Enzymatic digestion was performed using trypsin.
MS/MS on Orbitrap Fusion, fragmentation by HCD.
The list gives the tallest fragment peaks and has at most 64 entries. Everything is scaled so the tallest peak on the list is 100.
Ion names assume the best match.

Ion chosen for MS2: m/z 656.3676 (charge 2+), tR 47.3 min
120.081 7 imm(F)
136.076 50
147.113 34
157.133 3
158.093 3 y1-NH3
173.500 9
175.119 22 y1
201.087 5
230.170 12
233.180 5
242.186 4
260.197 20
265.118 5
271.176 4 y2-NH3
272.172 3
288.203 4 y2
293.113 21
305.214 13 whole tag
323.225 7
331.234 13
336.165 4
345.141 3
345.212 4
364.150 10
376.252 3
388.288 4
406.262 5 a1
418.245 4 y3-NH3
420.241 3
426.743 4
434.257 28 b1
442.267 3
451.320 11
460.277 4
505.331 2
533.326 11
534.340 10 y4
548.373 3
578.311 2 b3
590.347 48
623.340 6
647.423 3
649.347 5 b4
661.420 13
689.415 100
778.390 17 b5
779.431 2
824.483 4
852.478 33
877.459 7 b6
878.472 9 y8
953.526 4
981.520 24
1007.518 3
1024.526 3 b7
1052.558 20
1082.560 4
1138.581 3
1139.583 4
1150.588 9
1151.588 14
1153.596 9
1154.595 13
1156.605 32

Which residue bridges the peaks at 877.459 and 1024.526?
Subtraction gives 147.067, which matches the residue mass of phenylalanine (F) (147.068).

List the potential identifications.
{"(+304.21)-ESGAEVFLR": 0.99}

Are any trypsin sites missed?
No missed sites.

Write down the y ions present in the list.
y1, y2, y4 and y8.

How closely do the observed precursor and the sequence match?
Calculation gives m/z 656.3650, hence an error of +3.9 ppm.